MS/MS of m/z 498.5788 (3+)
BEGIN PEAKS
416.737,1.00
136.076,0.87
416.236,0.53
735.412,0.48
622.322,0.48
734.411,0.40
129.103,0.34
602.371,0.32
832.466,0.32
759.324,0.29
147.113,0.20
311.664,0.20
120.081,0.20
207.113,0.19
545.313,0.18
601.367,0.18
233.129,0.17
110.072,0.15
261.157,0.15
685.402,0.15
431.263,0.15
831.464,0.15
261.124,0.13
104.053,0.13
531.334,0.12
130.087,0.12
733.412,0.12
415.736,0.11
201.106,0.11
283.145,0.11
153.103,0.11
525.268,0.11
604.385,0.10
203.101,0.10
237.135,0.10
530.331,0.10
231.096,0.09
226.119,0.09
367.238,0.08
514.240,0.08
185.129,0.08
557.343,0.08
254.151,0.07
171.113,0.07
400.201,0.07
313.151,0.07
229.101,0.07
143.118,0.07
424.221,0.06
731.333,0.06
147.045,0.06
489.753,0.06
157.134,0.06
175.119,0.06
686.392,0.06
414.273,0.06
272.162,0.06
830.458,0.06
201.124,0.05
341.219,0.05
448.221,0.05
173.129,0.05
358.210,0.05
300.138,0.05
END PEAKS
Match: VHYNMGGIPTNYK (prob. 0.99)
Mods: none
Elemental formula: C67H100N18O19S
Calculated monoisotopic mass: 1492.7133 Da
Share of listed intensity explained: 36%
Bonds covered: 8 of 12
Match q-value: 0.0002
Neutral mass: 1492.715 Da
Order not fixed by the main ion series: V1-H2, M5-G7, N11-Y12
Peak annotations:
- immonium M, 104.05
- immonium H, 110.07
- y1-H2O, 129.10
- y1-NH3, 130.09
- immonium Y, 136.08
- y1, 147.11
- b2, 237.14
- y5++, 311.66
- internal PTN, 313.15
- b3, 400.20
- y3, 424.22
- b4, 514.24
- y4, 525.27
- y5, 622.32
- a7, 731.33
- y6, 735.41
- b7, 759.32

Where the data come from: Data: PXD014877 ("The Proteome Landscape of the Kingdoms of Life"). Sample conditions: organism: Gallus gallus; fraction: high-pH fraction 7. Enzyme used for proteolysis: trypsin. Setup: Q Exactive, HCD.